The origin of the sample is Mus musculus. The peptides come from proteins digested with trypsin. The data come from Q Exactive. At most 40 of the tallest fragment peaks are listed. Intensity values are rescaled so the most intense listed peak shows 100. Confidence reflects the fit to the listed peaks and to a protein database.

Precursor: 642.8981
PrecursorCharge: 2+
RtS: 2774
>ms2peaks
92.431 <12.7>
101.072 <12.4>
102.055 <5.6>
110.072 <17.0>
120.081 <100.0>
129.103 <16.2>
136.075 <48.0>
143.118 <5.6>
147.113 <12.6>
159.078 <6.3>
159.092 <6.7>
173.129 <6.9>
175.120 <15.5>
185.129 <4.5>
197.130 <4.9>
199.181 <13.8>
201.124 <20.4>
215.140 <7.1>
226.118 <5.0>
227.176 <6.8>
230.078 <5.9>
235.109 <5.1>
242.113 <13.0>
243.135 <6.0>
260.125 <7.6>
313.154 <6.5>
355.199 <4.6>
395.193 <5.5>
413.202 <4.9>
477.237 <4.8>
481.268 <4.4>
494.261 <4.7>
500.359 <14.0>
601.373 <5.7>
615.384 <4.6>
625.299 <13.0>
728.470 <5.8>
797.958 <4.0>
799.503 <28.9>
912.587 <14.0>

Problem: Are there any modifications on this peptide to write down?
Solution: No.

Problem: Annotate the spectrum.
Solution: 175.12 y1 +R | 500.36 y4 +VLL | 615.38 y5 +D | 728.47 y6 +L | 799.50 y7 +A | 912.59 y8 +I | 159.08 b2 +TG | 260.13 b3 +T | 242.11 b3-H2O | 355.20 b4-H2O

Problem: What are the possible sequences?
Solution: TGTLIALDVLLR (0.99)

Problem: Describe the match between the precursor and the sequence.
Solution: We calculate m/z 642.8979, so the error is +0.3 ppm.

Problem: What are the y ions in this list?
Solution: y1, y4, y5, y6, y7 and y8.